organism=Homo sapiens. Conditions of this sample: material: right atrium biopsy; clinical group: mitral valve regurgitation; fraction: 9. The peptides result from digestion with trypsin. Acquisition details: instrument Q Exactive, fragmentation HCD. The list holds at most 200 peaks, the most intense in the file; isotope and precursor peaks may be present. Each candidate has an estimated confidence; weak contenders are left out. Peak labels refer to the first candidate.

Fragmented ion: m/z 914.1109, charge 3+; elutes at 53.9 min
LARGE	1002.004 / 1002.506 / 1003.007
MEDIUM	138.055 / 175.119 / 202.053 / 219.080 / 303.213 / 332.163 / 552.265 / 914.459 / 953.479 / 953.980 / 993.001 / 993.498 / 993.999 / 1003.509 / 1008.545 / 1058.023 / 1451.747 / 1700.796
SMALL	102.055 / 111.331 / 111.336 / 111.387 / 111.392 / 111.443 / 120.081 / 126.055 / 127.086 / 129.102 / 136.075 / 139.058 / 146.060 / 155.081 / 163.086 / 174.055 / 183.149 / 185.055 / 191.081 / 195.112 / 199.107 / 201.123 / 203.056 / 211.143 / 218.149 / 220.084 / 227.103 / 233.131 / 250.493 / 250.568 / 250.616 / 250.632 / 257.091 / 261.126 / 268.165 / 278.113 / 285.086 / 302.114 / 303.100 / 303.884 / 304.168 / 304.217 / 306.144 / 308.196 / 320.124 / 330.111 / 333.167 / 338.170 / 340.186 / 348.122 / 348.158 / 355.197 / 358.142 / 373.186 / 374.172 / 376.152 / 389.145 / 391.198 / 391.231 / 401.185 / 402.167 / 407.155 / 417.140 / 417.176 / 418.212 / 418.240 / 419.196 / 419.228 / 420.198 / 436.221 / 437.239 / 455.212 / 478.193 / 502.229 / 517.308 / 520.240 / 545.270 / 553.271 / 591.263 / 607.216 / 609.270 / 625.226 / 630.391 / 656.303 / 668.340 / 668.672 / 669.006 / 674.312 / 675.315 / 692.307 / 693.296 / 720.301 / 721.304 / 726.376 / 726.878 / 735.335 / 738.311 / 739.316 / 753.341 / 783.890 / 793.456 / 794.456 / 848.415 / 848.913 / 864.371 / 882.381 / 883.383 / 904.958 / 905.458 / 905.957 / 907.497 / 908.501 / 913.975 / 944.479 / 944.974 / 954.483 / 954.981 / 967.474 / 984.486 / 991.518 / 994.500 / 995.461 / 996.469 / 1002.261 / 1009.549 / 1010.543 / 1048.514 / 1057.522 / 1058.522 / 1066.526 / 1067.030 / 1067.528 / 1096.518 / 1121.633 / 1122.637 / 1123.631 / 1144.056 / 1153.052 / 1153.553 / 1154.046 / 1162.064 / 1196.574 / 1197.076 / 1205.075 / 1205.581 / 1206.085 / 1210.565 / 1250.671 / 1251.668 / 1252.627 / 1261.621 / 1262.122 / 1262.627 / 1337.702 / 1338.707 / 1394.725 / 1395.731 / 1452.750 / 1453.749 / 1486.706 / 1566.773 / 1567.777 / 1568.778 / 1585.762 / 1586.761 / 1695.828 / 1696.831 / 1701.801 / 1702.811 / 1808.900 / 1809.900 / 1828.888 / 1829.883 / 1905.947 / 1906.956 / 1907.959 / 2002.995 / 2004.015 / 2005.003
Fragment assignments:
* 1002.004 = y18(2+)
* 1002.506 = y18(2+) 13C
* 1003.007 = y18(2+) 13C2
* 219.080 = b2
* 303.213 = y2
* 332.163 = b3
* 1008.545 = y8
* 953.479 = y17(2+)
* 993.498 = y18-17(2+)
* 953.980 = y17(2+) 13C
* 552.265 = PPLED internal
* 175.119 = y1
* 1451.747 = y13
* 1058.023 = y19-18(2+) 13C
* 993.001 = y18-18(2+)
* 993.999 = y18-17(2+) 13C
* 1003.509 = y18(2+) 13C3
* 1452.750 = y13 13C
* 419.196 = b4
* 1057.522 = y19-18(2+)
* 738.311 = b6
* 674.312 = b6-64
* 1566.773 = y14
* 630.391 = y5
* 1205.581 = y21(2+) 13C
* 954.483 = y17(2+) 13C2
* 1121.633 = y9
* 201.123 = LS internal
* 437.239 = EPPL internal
* 1567.777 = y14 13C
* 907.497 = y7
* 1009.549 = y8 13C
* 1058.522 = y19-18(2+) 13C2
* 418.240 = y3
* 720.301 = b6-18
* 278.113 = SW[Trp->Kynurenin] internal
* 517.308 = y4
* 793.456 = y6
* 401.185 = b4-18
* 391.198 = a4
* 304.217 = y2 13C
* 1067.030 = y19(2+) 13C
* 1206.085 = y21(2+) 13C2
* 1205.075 = y21(2+)
* 1262.122 = y22(2+) 13C
* 1695.828 = y15
* 1250.671 = y10
* 1066.526 = y19(2+)
* 1261.621 = y22(2+)
* 520.240 = LSW[Trp->Kynurenin]E internal
* 1905.947 = y17
* 308.196 = PPL internal
* 261.126 = M[Oxidation]L internal
* 1122.637 = y9 13C
* 994.500 = y18-17(2+) 13C2
* 1262.627 = y22(2+) 13C2
* 320.124 = W[Trp->Kynurenin]E internal
* 455.212 = PLED internal
* 1906.956 = y17 13C
* 340.186 = PLE internal
* 155.081 = b2-64
* 1453.749 = y13 13C2
* 739.316 = b6 13C
* 553.271 = PPLED internal 13C
* 268.165 = b3-64
* 944.974 = y17-18(2+) 13C
* 905.458 = y16(2+) 13C
* 220.084 = b2 13C
* 726.376 = y13(2+)
* 848.415 = y15(2+)
* 183.149 = PL-28 internal
* 1696.831 = y15 13C
* 726.878 = y13(2+) 13C
* 609.270 = b5
* 1394.725 = y12
* 1337.702 = y11
* 944.479 = y17-18(2+)
* 1153.052 = y20-17(2+)
* 675.315 = b6-64 13C
* 2004.015 = y18 13C
* 407.155 = SW[Trp->Kynurenin]E internal
* 348.158 = M[Oxidation]LS internal
* 908.501 = y7 13C
* 136.075 = imm(Y)
* 233.131 = M[Oxidation]L-28 internal
* 904.958 = y16(2+)
* 783.890 = y14(2+)
* 2002.995 = y18
* 1568.778 = y14 13C2
* 211.143 = PL internal
* 591.263 = b5-18
* 1251.668 = y10 13C
* 905.957 = y16(2+) 13C2
* 1153.553 = y20-17(2+) 13C
* 355.197 = b4-64
* 1067.528 = y19(2+) 13C2
* 991.518 = y8-17
* 304.168 = a3
* 333.167 = b3 13C
* 102.055 = imm(E)
* 794.456 = y6 13C
* 1338.707 = y11 13C
* 1197.076 = y21-17(2+) 13C
* 1395.731 = y12 13C
* 721.304 = b6-18 13C
* 1808.900 = y16
* 389.145 = SW[Trp->Kynurenin]E-18 internal
* 420.198 = b4 13C
* 1196.574 = y21-17(2+)
* 1907.959 = y17 13C2
* 1010.543 = y8 13C2
* 1809.900 = y16 13C
* 1252.627 = y22-18(2+)
* 417.176 = W[Trp->Kynurenin]EP internal
* 199.107 = EP-28 internal
* 302.114 = W[Trp->Kynurenin]E-18 internal
* 848.913 = y15(2+) 13C
* 2005.003 = y18 13C2
* 545.270 = b5-64
* 195.112 = PP internal
* 954.981 = y17(2+) 13C3
* 227.103 = EP internal
* 1154.046 = y20-17(2+) 13C2
Hits:
- AM[Oxidation]LSW[Trp->Kynurenin]EPPLEDGGSEITNYIVDKR (probable, 90%)
Chemical formula: C119H186N30O42S; Error: +1.7 ppm; Matched intensity: 82%; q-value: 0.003; From protein: Titin (TTN, Q8WZ42); Protein positions: 20332-20355; Species: Homo sapiens; Precursor neutral mass: 2739.311 Da; Residues the ladder does not order: A1-M2